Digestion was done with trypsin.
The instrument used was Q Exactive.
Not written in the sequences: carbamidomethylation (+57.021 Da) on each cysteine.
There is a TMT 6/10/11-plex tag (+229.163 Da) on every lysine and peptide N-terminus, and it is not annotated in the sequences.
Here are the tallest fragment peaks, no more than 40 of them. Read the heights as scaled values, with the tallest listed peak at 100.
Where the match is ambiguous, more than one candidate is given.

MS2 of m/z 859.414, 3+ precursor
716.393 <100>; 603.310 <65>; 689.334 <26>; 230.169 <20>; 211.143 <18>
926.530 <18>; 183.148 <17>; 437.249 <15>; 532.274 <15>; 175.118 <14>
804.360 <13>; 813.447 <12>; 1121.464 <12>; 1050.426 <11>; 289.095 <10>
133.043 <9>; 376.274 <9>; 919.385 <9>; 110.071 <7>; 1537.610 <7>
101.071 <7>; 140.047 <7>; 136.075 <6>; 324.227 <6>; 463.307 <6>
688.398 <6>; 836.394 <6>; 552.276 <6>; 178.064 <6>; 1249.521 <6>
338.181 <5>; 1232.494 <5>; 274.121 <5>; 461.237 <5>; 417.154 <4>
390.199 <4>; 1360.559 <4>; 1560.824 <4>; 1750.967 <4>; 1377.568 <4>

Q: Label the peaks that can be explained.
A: 175.12 [y_1 +R], 338.18 [y_2 +Y], 437.25 [y_3 +V], 552.28 [y_4 +D], 689.33 [y_5 +H], 804.36 [y_6 +D], 919.39 [y_7 +D], 1050.43 [y_8 +M], 1121.46 [y_9 +A], 1249.52 [y_10 +Q], 1377.57 [y_11 +Q], 1537.61 [y_12 +C], 390.20 [b_1 +C], 461.24 [b_2 +A], 532.27 [b_3 +A], 603.31 [b_4 +A], 716.39 [b_5 +I], 813.45 [b_6 +P], 926.53 [b_7 +I], 1232.49 [y_10-NH3], 1360.56 [y_11-NH3], 688.40 [a_5], 183.15 [internal IP-CO], 211.14 [internal IP], 274.12 [internal IC], 289.10 [internal CQ], 324.23 [internal IPI], 417.15 [internal CQQ], 101.07 [imm. Q], 110.07 [imm. H], 133.04 [imm. C(cam)], 136.08 [imm. Y], 230.17 [intact tag]

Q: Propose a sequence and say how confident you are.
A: CAAAIPIICQQAMDDHDVYR
Assignment confidence: confident, 99%

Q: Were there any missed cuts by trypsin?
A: No.

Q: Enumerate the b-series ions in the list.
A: b1, b2, b3, b4, b5, b6 and b7.